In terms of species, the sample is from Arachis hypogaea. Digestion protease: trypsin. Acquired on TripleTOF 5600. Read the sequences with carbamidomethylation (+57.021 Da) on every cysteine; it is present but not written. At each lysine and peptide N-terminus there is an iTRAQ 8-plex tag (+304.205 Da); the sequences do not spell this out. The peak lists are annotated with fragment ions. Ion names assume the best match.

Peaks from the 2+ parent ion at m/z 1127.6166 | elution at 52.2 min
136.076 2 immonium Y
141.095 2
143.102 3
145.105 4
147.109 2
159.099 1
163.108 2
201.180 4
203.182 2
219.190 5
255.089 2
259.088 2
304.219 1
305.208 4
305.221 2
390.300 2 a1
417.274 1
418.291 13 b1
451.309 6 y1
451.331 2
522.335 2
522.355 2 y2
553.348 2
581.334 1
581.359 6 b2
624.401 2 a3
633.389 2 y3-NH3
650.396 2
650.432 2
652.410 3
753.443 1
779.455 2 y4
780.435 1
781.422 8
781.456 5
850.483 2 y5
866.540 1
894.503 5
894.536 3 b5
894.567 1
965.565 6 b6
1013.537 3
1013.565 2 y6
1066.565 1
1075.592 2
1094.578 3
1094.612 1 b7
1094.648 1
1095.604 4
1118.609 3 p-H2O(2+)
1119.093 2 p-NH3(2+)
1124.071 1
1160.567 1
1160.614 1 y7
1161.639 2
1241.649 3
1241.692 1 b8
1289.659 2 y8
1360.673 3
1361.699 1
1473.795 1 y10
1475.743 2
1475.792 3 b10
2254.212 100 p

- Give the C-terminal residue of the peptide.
  Lysine, K.

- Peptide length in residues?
  The peptide is 14 residues long.

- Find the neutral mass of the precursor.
  2253.219 Da, where the mass equals 2 times (m/z − 1.00728).

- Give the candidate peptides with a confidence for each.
  LYAEIAEFYAEQAK
Posterior probability: 99%

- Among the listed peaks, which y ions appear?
  y1, y2, y4, y5, y6, y7, y8 and y10.

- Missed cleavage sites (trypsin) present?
  No, none.

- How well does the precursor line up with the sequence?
  The theoretical value, m/z 1127.6144, yields a relative error of +1.9 ppm.

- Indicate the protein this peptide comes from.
  Glabrous enhancer-binding protein-like DBD domain-containing protein (Ahy_B06g084634, A0A444YSF8), residues 372 to 385; it is shared, with other genes numbering 2.